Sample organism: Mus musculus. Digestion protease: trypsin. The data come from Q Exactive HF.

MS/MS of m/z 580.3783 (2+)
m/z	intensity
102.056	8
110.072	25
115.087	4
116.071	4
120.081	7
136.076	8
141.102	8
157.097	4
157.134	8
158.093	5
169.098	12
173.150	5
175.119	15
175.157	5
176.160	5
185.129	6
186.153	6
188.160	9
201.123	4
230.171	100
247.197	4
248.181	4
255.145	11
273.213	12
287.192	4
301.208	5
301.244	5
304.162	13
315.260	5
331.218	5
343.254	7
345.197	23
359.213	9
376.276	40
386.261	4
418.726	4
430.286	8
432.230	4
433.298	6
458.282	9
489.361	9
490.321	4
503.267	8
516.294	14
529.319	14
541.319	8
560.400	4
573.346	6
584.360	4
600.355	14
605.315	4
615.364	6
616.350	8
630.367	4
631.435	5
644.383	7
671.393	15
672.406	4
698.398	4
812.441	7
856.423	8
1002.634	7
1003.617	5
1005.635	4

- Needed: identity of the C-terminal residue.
  K = lysine.

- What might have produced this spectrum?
  [TMT6plex]-DIAAALK[TMT6plex] (confidence 99%)

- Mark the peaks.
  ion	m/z
y1	376.276
y2	489.361
y3	560.400
y4	631.435
b1	345.197
b2	458.282
b3	529.319
b4	600.355
b5	671.393
a2	430.286
tag ion	230.171

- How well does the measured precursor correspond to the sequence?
  The theoretical value, m/z 580.3762, yields a relative error of +3.7 ppm.

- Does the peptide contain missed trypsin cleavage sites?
  None.

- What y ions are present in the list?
  y1, y2, y3 and y4.

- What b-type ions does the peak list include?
  b1, b2, b3, b4 and b5.